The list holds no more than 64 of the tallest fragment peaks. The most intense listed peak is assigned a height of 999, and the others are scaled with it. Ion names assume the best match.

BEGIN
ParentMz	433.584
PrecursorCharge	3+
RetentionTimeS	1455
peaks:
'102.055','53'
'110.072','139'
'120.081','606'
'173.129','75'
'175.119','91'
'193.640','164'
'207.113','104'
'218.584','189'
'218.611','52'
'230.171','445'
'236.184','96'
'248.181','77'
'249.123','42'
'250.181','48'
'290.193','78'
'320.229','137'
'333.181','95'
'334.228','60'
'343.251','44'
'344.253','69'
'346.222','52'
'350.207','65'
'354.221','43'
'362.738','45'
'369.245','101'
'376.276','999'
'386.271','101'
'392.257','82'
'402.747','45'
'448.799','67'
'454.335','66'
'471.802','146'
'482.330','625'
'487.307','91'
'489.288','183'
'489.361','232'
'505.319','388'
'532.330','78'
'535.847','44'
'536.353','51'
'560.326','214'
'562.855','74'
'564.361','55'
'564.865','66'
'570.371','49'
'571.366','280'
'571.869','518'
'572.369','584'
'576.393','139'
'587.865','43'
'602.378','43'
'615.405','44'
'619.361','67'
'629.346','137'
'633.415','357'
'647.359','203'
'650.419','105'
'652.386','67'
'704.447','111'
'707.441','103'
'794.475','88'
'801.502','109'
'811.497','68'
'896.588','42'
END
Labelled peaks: [(376.276, "y1 +K[+229.1629]"), (505.319, "y2 +E"), (652.386, "y3 +F"), (489.288, "b3 +[+229.1629]-TTG"), (560.326, "b4 +A"), (647.359, "b5 +S"), (487.307, "y2-H2O"), (629.346, "b5-H2O"), (532.330, "a4"), (619.361, "a5"), (102.055, "immonium E"), (120.081, "immonium F"), (230.171, "cleaved tag")]
Putative peptide: [+229.1629]-TTGASFEK[+229.1629] (confidence 0.98)
Mods: a TMT 6/10/11-plex tag on the N-terminus and a TMT 6/10/11-plex tag on K8
Chemical formula: C52[13C]8H97N11[15N]2O18
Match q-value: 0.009
Protein match: Secretory carrier-associated membrane protein 1 (Scamp1, P56603)
Residues: 291-298
Species: Rattus norvegicus
Observed mass: 1297.730 Da
Probable second peptide in the scan: [+229.1629]-RIPAGSLK[+229.1629] [z=3] - y2 489.361, y3 576.393, y4 633.415, y5 704.447, y6 801.502, b6 811.497

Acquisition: The sample derives from Rattus norvegicus. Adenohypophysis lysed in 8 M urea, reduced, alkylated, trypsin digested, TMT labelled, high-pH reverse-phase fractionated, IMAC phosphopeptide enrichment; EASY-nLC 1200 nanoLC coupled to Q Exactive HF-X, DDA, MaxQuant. Recorded for this sample: material: adenohypophysis; multiplexed conditions: negative control and GnRH (gonadorelin) treated. The proteins were cleaved with trypsin. These are HCD spectra.